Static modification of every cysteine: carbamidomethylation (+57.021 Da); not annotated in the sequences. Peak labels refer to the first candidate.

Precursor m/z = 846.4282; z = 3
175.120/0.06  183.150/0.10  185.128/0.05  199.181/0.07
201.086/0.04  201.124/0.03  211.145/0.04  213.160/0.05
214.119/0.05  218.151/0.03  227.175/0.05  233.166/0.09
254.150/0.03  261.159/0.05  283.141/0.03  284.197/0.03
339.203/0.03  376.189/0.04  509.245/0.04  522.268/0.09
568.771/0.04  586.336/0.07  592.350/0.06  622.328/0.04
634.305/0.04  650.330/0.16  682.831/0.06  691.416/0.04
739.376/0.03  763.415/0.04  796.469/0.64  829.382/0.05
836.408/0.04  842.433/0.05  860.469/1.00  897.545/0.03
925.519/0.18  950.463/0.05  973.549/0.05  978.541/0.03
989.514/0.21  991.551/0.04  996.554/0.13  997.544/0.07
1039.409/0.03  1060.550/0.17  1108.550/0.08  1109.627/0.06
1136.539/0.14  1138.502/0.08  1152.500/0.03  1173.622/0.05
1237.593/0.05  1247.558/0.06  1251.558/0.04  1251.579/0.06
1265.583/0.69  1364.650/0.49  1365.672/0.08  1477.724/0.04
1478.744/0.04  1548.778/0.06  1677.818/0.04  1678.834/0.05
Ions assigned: y1 175.12; y4 522.27; y5 650.33; y6 763.42; y7 860.47; y8 989.51; y9 1060.55; y10 1173.62; b2 227.18; b7 836.41; b8 950.46; b9 1136.54; b9(2+) 568.77; b10 1265.58; b11 1364.65; b11(2+) 682.83; b12 1477.72; b12(2+) 739.38; b13 1548.78; b14 1677.82; b19(2+) 1108.55; y5-CH4SO 586.34; y7-CH4SO 796.47; y9-CH4SO 996.55; y10-CH4SO 1109.63; y14-H2O(2+) 842.43; b10-H2O 1247.56; a2 199.18; a10 1237.59; int PI-CO 183.15; int LA 185.13; int AE 201.09; int TV 201.12; int PI 211.15; int VL 213.16; int VLA 284.20; int PIQ 339.20; b14 13C 1678.83
Candidate: LLDELDHNWEVLAEPIQTVM(+15.99)R
Confidence: near certain, 99%
Alternative assignments: n/a
Modifications: oxidation on M20
Monoisotopic mass: 2536.2632 Da
Mass error: -0.2 ppm
Explained intensity: 79%
Backbone bonds with an ion: 14 of 20
Observed mass: 2536.263 Da
Order not fixed by the main ion series: D3-H7, T18-V19

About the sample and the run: Sample: Enterobacter cloacae. Conditions of this sample: strain: ATCC 23355; material: cell lysate; extract: streptavidin enrichment of click-labelled proteins. Proteolytic enzyme: trypsin. Instrument of acquisition: Q Exactive Plus. The peak lists were processed by MaxQuant, which moves fragments of known charge to their 1+ m/z.